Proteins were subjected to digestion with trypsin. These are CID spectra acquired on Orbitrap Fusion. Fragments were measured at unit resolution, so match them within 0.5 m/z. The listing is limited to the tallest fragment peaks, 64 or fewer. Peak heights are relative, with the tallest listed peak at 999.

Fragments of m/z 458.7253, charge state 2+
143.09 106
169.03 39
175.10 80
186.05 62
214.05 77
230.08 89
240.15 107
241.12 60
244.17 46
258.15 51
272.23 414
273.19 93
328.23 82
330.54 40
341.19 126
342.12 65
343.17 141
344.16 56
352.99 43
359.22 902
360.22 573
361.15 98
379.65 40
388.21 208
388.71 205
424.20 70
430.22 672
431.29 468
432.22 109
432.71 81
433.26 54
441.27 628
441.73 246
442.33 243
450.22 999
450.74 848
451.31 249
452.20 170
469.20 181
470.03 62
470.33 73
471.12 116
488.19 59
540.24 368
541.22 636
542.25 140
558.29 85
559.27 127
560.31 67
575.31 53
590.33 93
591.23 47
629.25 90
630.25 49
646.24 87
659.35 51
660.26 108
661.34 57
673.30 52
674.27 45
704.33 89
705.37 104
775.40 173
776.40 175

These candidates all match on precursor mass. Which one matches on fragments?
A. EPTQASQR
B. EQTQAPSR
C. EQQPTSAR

(B)
Compare the matched b and y ions: 2 for A, 7 for B and 4 for C.

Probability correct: 98%
Interpreted peaks:
175.10: y1
230.08: a2
240.15: b2-H2O
244.17: y2-H2O
258.15: b2
341.19: b3-H2O or y3-H2O
359.22: y3 or b3
430.22: y4
450.22: p-H2O++
469.20: b4-H2O
470.03: b4-H2O M+1
540.24: b5-H2O
541.22: b5-NH3 or y5-NH3
558.29: y5 or b5
659.35: y6